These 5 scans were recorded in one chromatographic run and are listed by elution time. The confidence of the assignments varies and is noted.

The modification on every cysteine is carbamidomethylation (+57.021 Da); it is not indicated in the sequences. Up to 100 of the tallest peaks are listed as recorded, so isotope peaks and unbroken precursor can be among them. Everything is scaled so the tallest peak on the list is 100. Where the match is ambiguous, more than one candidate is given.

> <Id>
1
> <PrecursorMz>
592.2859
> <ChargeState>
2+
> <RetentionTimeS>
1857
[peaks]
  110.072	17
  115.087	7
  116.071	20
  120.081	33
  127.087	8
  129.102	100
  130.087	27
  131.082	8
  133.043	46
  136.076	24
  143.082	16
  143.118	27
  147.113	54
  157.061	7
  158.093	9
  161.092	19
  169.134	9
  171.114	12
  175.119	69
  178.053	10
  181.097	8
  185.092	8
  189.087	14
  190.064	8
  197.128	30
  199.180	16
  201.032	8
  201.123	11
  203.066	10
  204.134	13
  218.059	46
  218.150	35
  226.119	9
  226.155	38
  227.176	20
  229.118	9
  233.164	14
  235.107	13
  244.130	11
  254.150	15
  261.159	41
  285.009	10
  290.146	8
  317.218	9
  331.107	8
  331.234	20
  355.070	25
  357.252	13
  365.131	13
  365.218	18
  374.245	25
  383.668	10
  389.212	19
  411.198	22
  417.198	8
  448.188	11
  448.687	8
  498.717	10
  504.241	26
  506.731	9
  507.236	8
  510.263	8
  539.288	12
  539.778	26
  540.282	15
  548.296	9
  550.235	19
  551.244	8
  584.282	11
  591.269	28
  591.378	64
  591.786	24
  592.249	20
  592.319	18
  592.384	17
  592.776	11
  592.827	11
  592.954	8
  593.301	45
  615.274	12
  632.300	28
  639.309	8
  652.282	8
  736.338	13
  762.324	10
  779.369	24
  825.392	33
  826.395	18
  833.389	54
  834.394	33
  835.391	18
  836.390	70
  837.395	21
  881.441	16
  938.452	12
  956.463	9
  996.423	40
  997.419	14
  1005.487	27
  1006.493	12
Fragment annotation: no ion series assigned
Matches: no confident match
Part of the spectrum fits: STCGFQDVDR, 2+, precursor 592.75. Ions: y1 at 175.119; b2 at 189.087; y2 at 290.146; y3 at 389.212; y4 at 504.241; y5 at 632.300; y6 at 779.369; y7 at 836.390; y8 at 996.423

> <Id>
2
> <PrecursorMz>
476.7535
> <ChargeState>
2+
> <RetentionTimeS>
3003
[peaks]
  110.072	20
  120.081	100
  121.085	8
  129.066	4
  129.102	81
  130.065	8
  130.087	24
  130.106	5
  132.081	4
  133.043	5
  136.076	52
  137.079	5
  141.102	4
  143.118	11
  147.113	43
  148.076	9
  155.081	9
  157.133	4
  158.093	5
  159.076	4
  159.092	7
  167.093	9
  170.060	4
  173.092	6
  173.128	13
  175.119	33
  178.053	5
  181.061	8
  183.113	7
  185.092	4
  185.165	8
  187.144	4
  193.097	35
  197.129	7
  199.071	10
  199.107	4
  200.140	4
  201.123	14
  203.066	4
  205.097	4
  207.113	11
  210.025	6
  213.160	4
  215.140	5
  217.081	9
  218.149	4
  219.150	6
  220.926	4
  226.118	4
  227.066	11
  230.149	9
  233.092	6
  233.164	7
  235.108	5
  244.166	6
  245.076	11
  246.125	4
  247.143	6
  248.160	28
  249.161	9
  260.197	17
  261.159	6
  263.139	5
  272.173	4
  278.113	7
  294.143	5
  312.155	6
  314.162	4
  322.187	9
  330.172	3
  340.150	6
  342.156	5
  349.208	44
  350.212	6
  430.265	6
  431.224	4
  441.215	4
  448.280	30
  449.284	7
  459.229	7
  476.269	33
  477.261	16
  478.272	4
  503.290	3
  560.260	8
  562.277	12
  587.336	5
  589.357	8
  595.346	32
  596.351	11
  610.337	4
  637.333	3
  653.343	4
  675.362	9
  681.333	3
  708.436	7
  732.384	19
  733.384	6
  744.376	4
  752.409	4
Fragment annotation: y1 at 147.113; y2 at 248.160; y3 at 349.208; y4 at 448.280; y5 at 595.346; y6 at 708.436; b2 at 245.076; y1-H2O at 129.102; y1-NH3 at 130.087; y2-H2O at 230.149; y4-H2O at 430.265; b2-H2O at 227.066; b3-H2O at 340.150; a2 at 217.081; imm. F at 120.081; imm. F+i at 121.085; y1-H2O+i at 130.106; y2+i at 249.161; y3+i at 350.212; y4+i at 449.284; y5+i at 596.351
Matches:
1. EDLFVTTK, probability 95%

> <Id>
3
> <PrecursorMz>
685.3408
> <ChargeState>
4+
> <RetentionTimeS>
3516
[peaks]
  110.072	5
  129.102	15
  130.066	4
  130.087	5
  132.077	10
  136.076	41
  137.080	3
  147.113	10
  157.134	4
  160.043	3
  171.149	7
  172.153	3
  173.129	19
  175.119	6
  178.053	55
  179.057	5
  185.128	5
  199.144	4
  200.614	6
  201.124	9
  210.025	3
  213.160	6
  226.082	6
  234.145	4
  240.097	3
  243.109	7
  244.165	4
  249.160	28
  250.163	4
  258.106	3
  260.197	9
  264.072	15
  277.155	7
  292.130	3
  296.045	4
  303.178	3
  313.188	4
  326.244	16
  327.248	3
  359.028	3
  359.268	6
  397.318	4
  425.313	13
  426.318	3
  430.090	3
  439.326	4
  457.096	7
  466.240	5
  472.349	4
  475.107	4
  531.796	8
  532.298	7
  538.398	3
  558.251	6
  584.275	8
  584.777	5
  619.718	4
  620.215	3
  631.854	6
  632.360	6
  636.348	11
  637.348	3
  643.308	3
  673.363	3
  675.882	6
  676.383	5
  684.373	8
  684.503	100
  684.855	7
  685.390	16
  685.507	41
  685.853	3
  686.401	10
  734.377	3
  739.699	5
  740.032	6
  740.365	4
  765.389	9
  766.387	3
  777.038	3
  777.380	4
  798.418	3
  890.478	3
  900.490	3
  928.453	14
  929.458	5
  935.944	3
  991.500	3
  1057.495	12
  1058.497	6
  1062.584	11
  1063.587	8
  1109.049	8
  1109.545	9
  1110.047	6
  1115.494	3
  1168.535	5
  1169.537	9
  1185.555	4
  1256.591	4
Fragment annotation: no ion series assigned
Matches: unassigned

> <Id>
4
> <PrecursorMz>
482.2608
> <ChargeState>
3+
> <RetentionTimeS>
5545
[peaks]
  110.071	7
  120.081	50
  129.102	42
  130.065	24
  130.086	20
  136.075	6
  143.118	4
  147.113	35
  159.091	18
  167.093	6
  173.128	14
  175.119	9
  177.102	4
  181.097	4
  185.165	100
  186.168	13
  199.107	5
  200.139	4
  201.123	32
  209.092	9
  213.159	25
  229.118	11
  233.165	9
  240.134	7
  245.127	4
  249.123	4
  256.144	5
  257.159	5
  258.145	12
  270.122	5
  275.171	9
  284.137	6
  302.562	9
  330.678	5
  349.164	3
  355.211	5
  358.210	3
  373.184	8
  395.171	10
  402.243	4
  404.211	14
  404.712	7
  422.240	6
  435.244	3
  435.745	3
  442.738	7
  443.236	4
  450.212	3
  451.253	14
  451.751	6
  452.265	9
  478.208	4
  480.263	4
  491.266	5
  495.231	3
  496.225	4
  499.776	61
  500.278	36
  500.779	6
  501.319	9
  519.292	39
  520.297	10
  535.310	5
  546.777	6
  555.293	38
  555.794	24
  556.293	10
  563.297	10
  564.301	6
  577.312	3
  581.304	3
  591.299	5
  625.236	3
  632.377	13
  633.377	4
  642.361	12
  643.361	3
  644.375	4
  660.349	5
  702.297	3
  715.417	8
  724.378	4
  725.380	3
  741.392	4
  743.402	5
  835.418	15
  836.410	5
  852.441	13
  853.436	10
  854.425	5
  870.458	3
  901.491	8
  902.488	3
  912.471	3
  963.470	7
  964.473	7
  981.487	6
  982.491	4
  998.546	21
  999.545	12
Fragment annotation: no ion series assigned
Matches: none found

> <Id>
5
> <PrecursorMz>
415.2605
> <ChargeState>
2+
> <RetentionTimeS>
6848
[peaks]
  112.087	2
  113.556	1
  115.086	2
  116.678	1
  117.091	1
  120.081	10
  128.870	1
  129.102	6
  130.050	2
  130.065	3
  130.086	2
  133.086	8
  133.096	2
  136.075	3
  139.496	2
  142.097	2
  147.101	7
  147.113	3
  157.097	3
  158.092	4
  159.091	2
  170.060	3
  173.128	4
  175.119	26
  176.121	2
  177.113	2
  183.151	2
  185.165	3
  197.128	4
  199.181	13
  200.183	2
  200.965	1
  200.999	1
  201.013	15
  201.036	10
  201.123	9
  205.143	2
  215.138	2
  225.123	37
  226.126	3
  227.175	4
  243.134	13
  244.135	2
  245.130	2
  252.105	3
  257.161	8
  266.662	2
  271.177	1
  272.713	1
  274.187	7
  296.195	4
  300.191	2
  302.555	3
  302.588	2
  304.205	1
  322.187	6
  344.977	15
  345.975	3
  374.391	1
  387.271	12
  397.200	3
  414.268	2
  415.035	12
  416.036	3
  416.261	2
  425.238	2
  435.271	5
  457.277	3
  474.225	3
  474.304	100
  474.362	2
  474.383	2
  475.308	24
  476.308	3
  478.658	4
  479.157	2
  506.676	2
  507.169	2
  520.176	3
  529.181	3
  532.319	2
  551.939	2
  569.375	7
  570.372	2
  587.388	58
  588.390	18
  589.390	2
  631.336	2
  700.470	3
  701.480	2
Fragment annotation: y1 at 175.119; y2 at 274.187; y3 at 387.271; y4 at 474.304; y5 at 587.388; y6 at 700.470; b1 at 130.050; b2 at 243.134; y1-NH3 at 158.092; y2-NH3 at 257.161; y4-NH3 at 457.277; y5-H2O at 569.375; b2-H2O at 225.123; b4-H2O at 425.238; a2 at 215.138; int LS-CO at 173.128; int LL-CO at 199.181; int LS at 201.123; int LL at 227.175; int SLV at 300.191; imm. R-NH3 at 112.087; y1+i at 176.121; int LL-CO+i at 200.183; b2-H2O+i at 226.126; b2+i at 244.135; y4+i at 475.308; y4+2i at 476.308; y5+i at 588.390; y5+2i at 589.390
Matches:
1. (ac)-SLLSLVR, probability 95%

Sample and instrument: Sample source (organism): Tenebrio molitor. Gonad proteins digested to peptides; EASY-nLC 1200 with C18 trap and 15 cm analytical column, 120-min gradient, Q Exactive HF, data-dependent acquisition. Sample details: material: ovary; time: 1 days post-eclosion. Protease used: trypsin. Peptides were fragmented with HCD and the spectra were recorded on Q Exactive HF.